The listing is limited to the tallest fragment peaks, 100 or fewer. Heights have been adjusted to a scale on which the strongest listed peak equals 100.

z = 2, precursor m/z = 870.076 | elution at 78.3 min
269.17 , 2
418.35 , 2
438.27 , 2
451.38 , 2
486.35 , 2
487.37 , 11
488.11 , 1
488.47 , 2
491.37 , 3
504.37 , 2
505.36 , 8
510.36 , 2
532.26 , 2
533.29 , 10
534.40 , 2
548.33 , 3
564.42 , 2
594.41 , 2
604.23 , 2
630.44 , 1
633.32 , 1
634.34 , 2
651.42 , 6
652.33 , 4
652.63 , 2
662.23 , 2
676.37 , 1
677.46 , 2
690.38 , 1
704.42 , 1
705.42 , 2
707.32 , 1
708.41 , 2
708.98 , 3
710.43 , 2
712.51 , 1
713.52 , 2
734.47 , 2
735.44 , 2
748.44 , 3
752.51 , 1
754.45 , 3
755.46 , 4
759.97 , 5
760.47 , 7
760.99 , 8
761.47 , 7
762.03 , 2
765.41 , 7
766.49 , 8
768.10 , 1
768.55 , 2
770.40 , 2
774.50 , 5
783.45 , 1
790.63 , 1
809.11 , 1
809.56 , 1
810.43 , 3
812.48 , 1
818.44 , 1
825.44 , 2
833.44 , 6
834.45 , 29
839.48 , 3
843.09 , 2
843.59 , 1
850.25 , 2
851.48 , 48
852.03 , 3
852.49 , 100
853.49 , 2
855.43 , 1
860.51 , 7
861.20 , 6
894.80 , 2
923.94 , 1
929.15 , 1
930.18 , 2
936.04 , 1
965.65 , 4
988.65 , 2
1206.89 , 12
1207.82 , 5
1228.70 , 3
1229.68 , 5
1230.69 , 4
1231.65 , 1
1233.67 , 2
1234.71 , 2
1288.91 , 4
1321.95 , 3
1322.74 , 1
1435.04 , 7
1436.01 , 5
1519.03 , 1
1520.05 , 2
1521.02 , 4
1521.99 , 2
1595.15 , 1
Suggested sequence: [iTRAQ8plex]-IDK[iTRAQ8plex]PILK[iTRAQ8plex], very likely, 90%
PTMs: an iTRAQ 8-plex tag on the N-terminus, an iTRAQ 8-plex tag on K3 and an iTRAQ 8-plex tag on K7; Chemical formula: C60[13C]21H143N18[15N]3O19; Theoretical neutral mass: 1738.1485 Da; Share of listed intensity explained: 14%; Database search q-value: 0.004
Explained peaks: y5 (1206.89) | b2 (533.29) | a2 (505.36) | precursor-H2O++ (861.20) | y4 (774.50) | y5 isotope (1207.82) | b3 (965.65) | b6 (1288.91) | y6 (1321.95) | y1 (451.38) | b1 (418.35) | b2 isotope (534.40)

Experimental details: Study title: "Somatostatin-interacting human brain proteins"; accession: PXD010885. The sample was taken from Homo sapiens. The sample: material: brain frontal lobe extract; clinical group: non-dementia postmortem; extract: streptavidin affinity capture eluate with biotinylated somatostatin peptide baits; mixed baits: SST28, SST14, SST14Δ7–10 control. Digest: trypsin. Data were collected with CID fragmentation on Orbitrap Fusion ETD. The fragment scans are low resolution (about ±0.5 m/z).